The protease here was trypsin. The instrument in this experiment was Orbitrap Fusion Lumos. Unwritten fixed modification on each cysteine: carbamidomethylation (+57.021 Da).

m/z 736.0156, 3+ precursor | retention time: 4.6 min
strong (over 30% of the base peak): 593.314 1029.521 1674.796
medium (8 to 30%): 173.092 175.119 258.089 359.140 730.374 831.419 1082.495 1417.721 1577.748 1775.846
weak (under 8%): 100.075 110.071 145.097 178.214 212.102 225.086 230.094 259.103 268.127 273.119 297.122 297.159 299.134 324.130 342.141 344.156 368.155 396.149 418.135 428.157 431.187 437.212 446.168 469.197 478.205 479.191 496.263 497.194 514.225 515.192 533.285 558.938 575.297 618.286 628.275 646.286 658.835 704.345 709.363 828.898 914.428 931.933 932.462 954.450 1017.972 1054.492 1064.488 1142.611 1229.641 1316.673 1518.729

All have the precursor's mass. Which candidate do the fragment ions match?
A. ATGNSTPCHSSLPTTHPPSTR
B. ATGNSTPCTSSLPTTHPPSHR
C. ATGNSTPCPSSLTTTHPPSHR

B = ATGNSTPCTSSLPTTHPPSHR. In terms of matched b and y ions, the counts are 10 for A, 21 for B and 16 for C.

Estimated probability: 99%
Fragment assignments: 110.071 Imm-H; 145.097 a2+; 173.092 b2+; 175.119 y1+; 212.102 b3-H2O+; 230.094 int. PC-CO; 258.089 int. PC; 259.103 int. GNS; 273.119 int. TGN; 297.159 y5++; 344.156 b4+; 359.140 int. TPC; 431.187 b5+; 437.212 int. PTTH; 446.168 int. STPC; 496.263 y4+; 514.225 b6-H2O+; 575.297 y5-H2O+; 593.314 y5+; 646.286 int. PCTSSL; 658.835 y12++; 709.363 y13++; 730.374 y6+; 828.898 y15-H2O++; 831.419 y7+; 931.933 y17++; 932.462 y8+; 1029.521 y9+; 1142.611 y10+; 1229.641 y11+; 1316.673 y12+; 1417.721 y13+; 1577.748 y14+; 1674.796 y15+; 1775.846 y16+